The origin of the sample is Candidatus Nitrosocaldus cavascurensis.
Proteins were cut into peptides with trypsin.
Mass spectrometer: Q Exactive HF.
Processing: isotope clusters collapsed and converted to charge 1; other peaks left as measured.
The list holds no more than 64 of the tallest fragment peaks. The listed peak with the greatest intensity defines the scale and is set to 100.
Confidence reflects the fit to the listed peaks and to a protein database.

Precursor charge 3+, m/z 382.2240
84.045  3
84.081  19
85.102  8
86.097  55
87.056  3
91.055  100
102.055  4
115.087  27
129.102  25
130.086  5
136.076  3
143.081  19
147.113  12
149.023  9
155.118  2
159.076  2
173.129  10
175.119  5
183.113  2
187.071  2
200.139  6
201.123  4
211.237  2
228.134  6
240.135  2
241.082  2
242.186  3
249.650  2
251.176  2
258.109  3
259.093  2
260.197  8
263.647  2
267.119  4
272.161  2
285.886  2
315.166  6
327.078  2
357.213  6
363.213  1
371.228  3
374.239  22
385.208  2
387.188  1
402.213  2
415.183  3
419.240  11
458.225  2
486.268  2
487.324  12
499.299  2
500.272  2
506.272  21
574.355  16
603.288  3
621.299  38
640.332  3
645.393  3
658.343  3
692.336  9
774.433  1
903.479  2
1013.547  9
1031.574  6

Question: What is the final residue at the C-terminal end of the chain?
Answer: Lysine, written K.

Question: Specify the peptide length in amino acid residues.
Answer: Its length is 10 residues.

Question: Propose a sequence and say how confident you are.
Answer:
1) LKEEASINLK: very high

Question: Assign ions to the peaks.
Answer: 84.045: Imm-E-H2O; 84.081: Imm-K-NH3; 86.097: Imm-L/I; 87.056: Imm-N; 102.055: Imm-E; 129.102: y1-H2O; 130.086: y1-NH3; 147.113: y1; 242.186: b2; 260.197: y2; 272.161: int(ASI); 315.166: int(SIN); 357.213: y3-NH3; 371.228: b3; 374.239: y3; 387.188: int(KEE); 458.225: int(KEEA); 487.324: y4; 500.272: b4; 574.355: y5; 640.332: b6-H2O; 645.393: y6; 658.343: b6; 774.433: y7; 903.479: y8; 1031.574: y9

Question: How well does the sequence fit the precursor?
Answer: Calc. m/z 382.2239, error +0.2 ppm.

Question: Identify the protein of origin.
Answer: Putative radical SAM domain protein (NCAV_0882, A0A2K5AR36), residues 246 to 255.

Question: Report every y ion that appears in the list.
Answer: y1, y2, y3, y4, y5, y6, y7, y8 and y9.

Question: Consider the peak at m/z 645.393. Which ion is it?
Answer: Assignment for m/z 645.393: y6, i.e. the last 6 residues (ASINLK), charge 1+.